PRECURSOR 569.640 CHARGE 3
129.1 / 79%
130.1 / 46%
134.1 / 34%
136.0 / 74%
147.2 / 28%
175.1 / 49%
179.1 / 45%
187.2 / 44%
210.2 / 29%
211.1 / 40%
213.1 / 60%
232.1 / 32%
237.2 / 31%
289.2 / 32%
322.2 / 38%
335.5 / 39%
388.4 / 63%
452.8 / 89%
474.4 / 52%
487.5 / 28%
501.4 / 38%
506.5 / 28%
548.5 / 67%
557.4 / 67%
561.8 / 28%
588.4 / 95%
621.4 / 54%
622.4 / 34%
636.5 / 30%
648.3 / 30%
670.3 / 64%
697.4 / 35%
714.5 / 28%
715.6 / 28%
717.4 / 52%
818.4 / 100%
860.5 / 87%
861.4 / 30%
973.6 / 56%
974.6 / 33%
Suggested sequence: IRYYTYLIM[Oxidation]NKGR [99%]
Modified residues: oxidation on M9; Elemental formula: C78H123N21O20S; Theoretical neutral mass: 1705.8974 Da; Cleavages seen: 7 of 12; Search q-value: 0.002; Protein: Complement C3 (C3, P01024); Order not fixed by the main ion series: I1-T5, N10-K11
Assignments:
| m/z | ion |
|---|---|
| 136.0 | Y immonium |
| 175.1 | y1 |
| 232.1 | y2 |
| 474.4 | y4 |
| 487.5 | b7²⁺ |
| 621.4 | y5 |
| 697.4 | b5 |
| 860.5 | b6 |
| 861.4 | b6 iso1 |
| 973.6 | b7 |
| 974.6 | b7 iso1 |

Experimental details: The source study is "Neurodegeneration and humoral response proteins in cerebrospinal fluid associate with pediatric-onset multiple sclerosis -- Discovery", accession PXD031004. The sample was taken from Homo sapiens. Conditions of this sample: material: cerebrospinal fluid; time: first demyelinating attack. The sample was digested using trypsin. Instrument for these spectra: Orbitrap Fusion. MS2 resolution: low (0.5 m/z tolerance).